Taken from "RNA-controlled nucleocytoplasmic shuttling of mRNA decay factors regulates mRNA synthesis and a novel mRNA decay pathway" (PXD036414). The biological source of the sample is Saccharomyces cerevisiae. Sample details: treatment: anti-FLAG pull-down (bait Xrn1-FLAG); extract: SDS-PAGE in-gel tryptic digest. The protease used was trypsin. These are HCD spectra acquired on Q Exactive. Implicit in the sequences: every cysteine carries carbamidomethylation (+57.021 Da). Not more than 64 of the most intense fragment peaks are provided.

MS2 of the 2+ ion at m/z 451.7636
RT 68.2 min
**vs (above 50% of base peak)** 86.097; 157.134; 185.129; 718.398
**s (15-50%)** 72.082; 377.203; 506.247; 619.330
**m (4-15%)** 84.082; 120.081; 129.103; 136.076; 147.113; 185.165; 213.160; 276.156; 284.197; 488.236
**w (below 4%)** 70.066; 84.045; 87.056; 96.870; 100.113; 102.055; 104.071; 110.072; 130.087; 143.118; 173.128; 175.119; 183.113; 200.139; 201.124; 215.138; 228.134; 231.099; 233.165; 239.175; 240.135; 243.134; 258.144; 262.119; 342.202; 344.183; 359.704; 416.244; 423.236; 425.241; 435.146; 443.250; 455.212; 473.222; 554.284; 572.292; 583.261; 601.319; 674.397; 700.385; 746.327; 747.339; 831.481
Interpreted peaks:
- 147.113: y1 +K
- 276.156: y2 +E
- 377.203: y3 +T
- 506.247: y4 +E
- 619.330: y5 +L
- 718.398: y6 +V
- 359.704: y6 2+
- 831.481: y7 +L
- 416.244: y7 2+
- 185.129: b2 +AL
- 284.197: b3 +V
- 129.103: y1-H2O
- 130.087: y1-NH3
- 258.144: y2-H2O
- 488.236: y4-H2O
- 601.319: y5-H2O
- 700.385: y6-H2O
- 157.134: a2
- 443.250: p-NH3 2+
- 185.165: internal-LV-CO
- 213.160: internal-LV
- 215.138: internal-LE-CO
- 231.099: internal-ET
- 243.134: internal-LE
- 342.202: internal-VLE
- 344.183: internal-LET
- 473.222: internal-LETE
- 72.082: imm V
- 84.045: imm E-H2O
- 84.082: imm K-NH3
- 86.097: imm L/I
- 102.055: imm E
Proposed peptides: {"ALVLETEK": "firm, 99%"}
PTMs: none; Bonds covered: 7 of 7; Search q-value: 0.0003; Taxon: Saccharomyces cerevisiae; Neutral mass: 901.513 Da